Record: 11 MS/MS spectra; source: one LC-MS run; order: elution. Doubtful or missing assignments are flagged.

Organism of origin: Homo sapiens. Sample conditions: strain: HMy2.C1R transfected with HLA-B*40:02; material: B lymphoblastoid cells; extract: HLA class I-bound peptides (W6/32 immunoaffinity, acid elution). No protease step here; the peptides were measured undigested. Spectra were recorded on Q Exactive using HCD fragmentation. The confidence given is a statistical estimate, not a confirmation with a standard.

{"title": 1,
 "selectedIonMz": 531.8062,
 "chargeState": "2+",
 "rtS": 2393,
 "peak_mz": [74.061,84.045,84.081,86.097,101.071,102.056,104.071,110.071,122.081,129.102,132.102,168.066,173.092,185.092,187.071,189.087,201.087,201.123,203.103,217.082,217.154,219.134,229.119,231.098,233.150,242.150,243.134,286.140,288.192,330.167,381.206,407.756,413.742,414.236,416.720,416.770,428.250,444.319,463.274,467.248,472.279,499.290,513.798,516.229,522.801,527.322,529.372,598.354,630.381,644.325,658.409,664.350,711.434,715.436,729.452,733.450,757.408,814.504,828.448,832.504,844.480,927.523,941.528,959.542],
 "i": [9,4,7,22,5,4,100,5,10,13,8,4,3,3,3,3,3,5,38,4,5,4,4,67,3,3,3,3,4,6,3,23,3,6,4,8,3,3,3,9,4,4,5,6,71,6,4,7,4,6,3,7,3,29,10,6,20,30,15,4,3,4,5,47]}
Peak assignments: nothing assigned
Interpretation: none found

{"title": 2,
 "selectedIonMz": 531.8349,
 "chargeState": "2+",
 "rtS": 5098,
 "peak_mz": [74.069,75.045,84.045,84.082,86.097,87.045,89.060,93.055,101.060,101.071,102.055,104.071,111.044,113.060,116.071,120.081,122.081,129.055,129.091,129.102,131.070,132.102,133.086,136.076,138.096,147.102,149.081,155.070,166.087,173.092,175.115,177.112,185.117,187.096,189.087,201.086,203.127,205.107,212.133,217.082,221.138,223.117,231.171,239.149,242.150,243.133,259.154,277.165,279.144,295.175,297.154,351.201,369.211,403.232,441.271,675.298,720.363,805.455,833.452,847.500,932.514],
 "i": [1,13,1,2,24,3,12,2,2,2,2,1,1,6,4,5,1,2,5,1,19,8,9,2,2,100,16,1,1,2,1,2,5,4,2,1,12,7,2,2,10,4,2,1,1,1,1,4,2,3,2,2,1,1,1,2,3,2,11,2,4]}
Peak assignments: nothing assigned
Interpretation: unassigned

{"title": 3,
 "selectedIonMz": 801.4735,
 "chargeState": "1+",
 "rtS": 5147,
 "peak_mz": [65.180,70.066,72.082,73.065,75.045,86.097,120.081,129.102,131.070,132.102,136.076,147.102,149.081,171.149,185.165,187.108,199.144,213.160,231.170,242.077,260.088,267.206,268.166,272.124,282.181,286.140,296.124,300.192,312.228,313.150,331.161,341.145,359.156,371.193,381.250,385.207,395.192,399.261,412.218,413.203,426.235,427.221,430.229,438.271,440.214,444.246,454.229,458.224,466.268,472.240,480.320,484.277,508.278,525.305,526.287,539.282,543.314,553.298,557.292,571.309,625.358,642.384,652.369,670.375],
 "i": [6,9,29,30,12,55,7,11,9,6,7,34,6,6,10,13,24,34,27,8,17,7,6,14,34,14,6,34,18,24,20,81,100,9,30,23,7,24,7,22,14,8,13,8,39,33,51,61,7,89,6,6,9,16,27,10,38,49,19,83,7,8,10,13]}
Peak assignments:
- 72.082: imm(V)
- 86.097: imm(L/I)
- 132.102: y1
- 171.149: int(VV-CO)
- 187.108: int(SV)
- 199.144: int(VV)
- 213.160: y2-H2O
- 231.170: y2
- 260.088: b3
- 282.181: int(SVI-H2O)
- 300.192: int(SVI)
- 312.228: y3-H2O
- 331.161: a4
- 341.145: b4-H2O
- 359.156: b4
- 399.261: int(SVIV)
- 444.246: a5
- 454.229: b5-H2O
- 472.240: b5
- 543.314: a6
- 553.298: b6-H2O
- 571.309: b6
- 642.384: a7
- 652.369: b7-H2O
- 670.375: b7
Interpretation: GDSVIVVL
Match confidence: very likely, 95%
Alternative assignments: n/a
Monoisotopic mass: 800.4644 Da | Cleavages seen: 5 of 7 | From protein: Small nuclear ribonucleoprotein Sm D2 (SNRPD2, P62316) | Residues: 103-110

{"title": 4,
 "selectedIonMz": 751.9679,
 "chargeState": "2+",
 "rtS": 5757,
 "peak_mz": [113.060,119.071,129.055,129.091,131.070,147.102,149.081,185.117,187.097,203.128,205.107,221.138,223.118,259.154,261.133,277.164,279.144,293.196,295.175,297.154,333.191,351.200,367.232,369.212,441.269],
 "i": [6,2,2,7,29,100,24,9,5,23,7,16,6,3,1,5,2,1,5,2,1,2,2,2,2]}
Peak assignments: nothing assigned
Interpretation: no reliable match

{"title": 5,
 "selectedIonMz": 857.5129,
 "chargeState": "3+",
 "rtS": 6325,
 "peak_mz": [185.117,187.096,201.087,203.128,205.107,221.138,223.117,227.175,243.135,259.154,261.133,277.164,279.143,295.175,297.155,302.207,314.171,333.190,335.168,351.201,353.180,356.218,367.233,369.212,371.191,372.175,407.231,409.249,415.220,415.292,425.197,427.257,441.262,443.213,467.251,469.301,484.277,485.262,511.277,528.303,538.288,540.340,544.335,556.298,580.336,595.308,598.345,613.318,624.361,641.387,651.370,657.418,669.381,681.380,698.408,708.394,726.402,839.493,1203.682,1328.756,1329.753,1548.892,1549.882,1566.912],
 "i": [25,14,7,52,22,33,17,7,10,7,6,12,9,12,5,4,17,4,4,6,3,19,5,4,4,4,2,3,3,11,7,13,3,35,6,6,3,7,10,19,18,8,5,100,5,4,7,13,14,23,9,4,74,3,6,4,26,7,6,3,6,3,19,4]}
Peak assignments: nothing assigned
Interpretation: no peptide assigned

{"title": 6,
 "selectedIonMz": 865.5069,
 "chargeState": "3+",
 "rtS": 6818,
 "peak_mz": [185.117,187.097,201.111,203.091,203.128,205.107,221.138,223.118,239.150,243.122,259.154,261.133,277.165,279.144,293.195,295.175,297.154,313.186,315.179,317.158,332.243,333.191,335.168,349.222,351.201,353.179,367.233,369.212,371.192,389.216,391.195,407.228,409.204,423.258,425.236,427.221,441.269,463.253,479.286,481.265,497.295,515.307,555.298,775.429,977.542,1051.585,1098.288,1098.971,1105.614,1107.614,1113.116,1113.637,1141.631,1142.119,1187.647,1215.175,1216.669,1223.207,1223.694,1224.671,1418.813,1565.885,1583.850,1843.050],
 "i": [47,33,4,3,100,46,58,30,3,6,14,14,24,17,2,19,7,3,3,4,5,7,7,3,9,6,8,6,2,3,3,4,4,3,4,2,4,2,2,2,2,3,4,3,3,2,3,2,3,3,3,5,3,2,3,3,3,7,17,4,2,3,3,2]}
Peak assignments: nothing assigned
Interpretation: not identified

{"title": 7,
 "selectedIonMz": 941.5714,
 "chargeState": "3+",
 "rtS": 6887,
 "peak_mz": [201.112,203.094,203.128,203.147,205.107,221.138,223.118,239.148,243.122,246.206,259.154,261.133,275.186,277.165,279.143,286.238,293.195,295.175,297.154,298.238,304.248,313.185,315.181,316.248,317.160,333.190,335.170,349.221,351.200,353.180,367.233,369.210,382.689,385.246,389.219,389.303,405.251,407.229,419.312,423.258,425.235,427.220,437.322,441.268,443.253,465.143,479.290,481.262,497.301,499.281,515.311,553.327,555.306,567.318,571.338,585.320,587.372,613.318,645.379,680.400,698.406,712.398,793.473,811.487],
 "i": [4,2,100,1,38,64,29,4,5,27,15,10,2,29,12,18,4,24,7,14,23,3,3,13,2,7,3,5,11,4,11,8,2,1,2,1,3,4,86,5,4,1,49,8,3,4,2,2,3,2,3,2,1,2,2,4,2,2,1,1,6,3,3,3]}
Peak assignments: nothing assigned
Interpretation: no peptide assigned

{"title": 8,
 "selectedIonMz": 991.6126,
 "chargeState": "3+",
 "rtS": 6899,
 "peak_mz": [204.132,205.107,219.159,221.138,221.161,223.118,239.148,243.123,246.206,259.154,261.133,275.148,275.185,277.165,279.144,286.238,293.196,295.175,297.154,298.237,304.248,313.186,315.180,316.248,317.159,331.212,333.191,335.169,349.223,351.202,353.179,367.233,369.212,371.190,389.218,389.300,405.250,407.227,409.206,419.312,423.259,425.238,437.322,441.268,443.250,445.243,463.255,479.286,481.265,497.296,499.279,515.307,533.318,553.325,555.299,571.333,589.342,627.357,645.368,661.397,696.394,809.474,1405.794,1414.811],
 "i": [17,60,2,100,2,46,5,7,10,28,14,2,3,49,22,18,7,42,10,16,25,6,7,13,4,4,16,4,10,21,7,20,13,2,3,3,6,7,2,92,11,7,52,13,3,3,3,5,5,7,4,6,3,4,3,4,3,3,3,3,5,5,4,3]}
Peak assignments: nothing assigned
Interpretation: unknown

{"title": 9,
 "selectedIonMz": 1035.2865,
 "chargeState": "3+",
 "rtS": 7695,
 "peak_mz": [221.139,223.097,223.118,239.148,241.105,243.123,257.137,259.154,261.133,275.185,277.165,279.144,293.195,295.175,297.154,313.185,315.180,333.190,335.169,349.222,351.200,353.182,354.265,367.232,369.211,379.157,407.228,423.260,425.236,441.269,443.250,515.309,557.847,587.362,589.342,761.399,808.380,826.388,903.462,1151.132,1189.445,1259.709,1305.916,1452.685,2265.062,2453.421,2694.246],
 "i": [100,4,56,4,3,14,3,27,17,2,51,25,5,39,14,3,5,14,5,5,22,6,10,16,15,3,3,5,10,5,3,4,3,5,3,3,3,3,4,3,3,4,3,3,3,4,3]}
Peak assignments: nothing assigned
Interpretation: not identified

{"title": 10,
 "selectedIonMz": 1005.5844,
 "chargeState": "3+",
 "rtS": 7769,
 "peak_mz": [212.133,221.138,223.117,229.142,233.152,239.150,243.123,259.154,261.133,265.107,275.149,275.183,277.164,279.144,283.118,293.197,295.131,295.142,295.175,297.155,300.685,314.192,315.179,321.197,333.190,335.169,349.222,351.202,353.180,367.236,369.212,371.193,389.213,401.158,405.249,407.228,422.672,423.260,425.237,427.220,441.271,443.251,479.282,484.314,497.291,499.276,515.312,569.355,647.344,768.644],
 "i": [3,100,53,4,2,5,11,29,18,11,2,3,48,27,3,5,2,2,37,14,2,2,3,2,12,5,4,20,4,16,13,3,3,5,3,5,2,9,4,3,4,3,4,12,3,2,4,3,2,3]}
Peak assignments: nothing assigned
Interpretation: not identified

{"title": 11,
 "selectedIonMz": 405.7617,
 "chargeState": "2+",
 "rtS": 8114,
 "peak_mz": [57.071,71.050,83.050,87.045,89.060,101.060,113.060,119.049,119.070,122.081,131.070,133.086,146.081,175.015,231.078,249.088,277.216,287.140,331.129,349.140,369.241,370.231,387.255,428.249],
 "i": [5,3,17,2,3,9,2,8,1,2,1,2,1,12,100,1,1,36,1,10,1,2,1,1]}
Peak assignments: nothing assigned
Interpretation: unassigned